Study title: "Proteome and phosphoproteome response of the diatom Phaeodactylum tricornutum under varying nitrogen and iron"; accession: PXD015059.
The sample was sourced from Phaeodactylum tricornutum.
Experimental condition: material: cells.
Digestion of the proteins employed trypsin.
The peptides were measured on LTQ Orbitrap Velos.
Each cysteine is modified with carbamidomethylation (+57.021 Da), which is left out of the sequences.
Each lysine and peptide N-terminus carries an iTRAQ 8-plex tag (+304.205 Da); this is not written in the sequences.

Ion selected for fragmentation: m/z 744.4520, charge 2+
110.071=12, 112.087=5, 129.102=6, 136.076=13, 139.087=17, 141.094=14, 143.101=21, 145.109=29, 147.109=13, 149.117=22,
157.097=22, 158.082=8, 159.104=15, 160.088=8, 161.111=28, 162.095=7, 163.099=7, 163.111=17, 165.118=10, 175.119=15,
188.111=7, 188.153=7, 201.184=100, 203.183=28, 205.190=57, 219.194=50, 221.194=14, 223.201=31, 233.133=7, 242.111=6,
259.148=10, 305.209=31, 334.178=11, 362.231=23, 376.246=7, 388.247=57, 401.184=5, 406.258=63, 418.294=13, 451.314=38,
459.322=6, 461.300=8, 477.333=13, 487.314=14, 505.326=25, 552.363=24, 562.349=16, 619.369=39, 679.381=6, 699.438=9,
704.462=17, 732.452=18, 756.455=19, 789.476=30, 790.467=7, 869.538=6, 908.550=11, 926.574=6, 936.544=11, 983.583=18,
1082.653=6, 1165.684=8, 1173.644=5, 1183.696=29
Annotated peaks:
b1: 406.258
y1: 451.314
a2: 477.333
b2-18: 487.314
b2: 505.326
y2: 552.363
b3: 562.349
b4: 619.369
y3: 699.438
a5: 704.462
b5: 732.452
y4: 756.455
b6: 789.476
y5: 869.538
y6-18: 908.550
y6: 926.574
b7: 936.544
y7: 983.583
y8: 1082.653
First choice: TVGGLGFTK, 0.99
Formula: C54[13C]14H114N16[15N]2O18
Intensity explained: 32%
Bond coverage: 8 of 8
Protein match: Peroxiredoxin (PHATRDRAFT_22388, B7G6X0)
Location: 146-154
Observed mass: 1486.889 Da
Stretches of unproven order: none